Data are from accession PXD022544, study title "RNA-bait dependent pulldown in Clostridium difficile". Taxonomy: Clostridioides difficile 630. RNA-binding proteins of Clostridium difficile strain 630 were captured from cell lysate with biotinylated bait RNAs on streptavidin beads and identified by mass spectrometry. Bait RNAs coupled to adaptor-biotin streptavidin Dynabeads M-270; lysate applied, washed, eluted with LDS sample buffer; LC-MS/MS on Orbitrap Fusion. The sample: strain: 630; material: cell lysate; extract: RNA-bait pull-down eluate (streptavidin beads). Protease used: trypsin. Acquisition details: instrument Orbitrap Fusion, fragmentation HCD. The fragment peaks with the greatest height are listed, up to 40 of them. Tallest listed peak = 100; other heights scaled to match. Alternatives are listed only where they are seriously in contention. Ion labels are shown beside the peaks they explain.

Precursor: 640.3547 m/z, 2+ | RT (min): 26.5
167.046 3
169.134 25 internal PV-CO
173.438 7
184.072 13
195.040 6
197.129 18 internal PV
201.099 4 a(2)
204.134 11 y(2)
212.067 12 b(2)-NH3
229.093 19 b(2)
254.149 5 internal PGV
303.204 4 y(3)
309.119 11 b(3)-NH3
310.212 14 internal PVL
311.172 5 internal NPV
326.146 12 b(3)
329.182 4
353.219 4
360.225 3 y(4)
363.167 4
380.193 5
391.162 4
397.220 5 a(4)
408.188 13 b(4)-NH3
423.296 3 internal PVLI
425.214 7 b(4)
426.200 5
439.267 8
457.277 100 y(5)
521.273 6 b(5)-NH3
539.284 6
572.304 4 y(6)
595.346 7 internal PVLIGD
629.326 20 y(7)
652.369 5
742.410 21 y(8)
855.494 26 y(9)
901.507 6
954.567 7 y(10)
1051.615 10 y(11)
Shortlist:
#1 NNPVLIGDPGVGK (99%)
Mods: none; Backbone bonds with an ion: 10 of 12; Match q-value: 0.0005; From protein: Class III stress response-related ATPase, AAA+ superfamily (clpC, Q18CA9)